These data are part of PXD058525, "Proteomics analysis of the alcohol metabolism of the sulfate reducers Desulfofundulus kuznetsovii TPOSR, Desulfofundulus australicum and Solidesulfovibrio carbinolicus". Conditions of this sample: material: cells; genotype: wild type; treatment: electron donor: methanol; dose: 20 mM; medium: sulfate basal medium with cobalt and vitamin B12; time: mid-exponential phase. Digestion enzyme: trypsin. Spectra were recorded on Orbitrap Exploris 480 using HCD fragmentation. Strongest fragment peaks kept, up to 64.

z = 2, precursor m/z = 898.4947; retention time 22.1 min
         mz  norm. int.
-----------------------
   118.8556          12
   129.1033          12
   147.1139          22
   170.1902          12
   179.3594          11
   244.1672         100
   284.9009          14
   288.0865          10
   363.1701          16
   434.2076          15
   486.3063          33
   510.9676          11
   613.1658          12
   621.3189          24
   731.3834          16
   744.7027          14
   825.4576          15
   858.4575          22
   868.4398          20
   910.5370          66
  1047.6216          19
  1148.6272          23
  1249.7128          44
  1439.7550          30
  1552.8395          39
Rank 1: FTNALTTHPVTGQALPK
Est. probability: 99%
Modified residues: none; Calculated monoisotopic mass: 1794.9628 Da; Precursor mass error: +6.7 ppm; Intensity explained: 71%; Backbone bonds with an ion: 9 of 16; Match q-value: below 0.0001
Fragment assignments: 129.10 [y1-H2O]; 147.11 [y1]; 244.17 [y2]; 363.17 [b3]; 434.21 [b4]; 731.38 [b7-H2O]; 825.46 [b16(2+)]; 868.44 [b8-H2O]; 910.54 [y9]; 1047.62 [y10]; 1148.63 [y11]; 1249.71 [y12]; 1439.76 [b14]; 1552.84 [b15]